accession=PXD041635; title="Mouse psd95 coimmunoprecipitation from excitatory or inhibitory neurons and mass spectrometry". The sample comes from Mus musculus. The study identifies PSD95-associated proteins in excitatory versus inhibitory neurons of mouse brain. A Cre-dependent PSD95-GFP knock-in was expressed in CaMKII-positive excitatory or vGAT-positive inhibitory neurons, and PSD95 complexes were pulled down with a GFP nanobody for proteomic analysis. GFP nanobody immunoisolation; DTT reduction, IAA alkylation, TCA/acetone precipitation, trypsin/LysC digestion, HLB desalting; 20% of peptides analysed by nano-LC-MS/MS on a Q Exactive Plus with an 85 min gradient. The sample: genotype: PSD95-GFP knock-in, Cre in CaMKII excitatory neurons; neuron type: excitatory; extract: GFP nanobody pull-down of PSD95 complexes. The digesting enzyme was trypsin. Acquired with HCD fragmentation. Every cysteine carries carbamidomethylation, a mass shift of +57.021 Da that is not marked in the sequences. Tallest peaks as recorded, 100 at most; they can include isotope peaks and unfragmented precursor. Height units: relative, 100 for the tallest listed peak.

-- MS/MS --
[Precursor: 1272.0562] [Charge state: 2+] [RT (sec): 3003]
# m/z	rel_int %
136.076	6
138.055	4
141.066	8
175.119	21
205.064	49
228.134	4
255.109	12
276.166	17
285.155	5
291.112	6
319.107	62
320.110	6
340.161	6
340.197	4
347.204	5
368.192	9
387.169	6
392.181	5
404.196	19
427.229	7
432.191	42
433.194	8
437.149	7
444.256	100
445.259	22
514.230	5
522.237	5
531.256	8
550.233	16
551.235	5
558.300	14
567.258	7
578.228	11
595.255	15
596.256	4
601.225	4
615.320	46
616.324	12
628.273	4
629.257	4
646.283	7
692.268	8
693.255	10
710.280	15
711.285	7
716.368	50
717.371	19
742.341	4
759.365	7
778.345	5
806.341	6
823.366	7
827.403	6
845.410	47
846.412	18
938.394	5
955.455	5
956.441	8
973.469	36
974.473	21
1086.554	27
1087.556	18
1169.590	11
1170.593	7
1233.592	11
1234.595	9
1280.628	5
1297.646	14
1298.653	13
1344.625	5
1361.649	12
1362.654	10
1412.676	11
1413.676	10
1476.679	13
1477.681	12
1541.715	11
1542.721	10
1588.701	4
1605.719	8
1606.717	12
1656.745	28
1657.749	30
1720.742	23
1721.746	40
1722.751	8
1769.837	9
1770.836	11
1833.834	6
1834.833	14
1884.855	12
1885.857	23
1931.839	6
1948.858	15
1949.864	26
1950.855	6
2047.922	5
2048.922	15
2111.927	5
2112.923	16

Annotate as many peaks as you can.
ion	m/z
y4	444.256
b3	319.107
y7	716.368
b2	205.064
y8	845.410
y6	615.320
b4	432.191
y15 isotope	1721.746
y9	973.469
y15-64 isotope	1657.749
y15-64	1656.745
y10	1086.554
y17 isotope	1949.864
y15	1720.742
y17-64 isotope	1885.857
y4 isotope	445.259
y9 isotope	974.473
y1	175.119
y7 isotope	717.371
a4	404.196
y10 isotope	1087.556
y8 isotope	846.412
y2	276.166
b6	710.280
b5	595.255
y17	1948.858
y5	558.300
y12-64	1297.646
y13	1476.679
y12-64 isotope	1298.653
y12	1361.649
y17-64	1884.855
y13 isotope	1477.681
y14 isotope	1606.717
b3-64	255.109
y6 isotope	616.324
y13-64	1412.676
y16-64 isotope	1770.836
y14-64	1541.715
y11	1233.592
y11-64	1169.590
b5-17	578.228
y12 isotope	1362.654
b6-17	693.255
y13-64 isotope	1413.676
y14-64 isotope	1542.721
b4-64	368.192
y16-64	1769.837
y11 isotope	1234.595
y14	1605.719
b5-64	531.256
b6-18	692.268
y15 2nd isotope	1722.751
y9-17	956.441
b4 isotope	433.194
b2-64	141.066
y11-64 isotope	1170.593
a5	567.258
y4-17	427.229
b6-64	646.283
b7	823.366
b7-64	759.365
b6 isotope	711.285
y17 2nd isotope	1950.855
Y immonium	136.076
a3	291.112
y16	1833.834
b3 isotope	320.110
y17-17	1931.839
int GNPA	340.161
b7-17	806.341
y8-18	827.403
y18	2111.927
int LYD	392.181
y3	347.204
y12-17	1344.625
b8	938.394
int GNL	285.155
y18-64	2047.922
y9-18	955.455
b5 isotope	596.256
y14-17	1588.701
int NL	228.134

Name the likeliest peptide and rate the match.
M[Oxidation]GNLYDIDEDQM[Oxidation]LQETGNPATR
Reliability: high
Other candidates: nothing close

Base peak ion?
The peak at m/z 444.256 is the ion y4, which here means the last 4 residues (PATR), charge 1+.

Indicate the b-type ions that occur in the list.
b2, b3, b4, b5, b6, b7 and b8.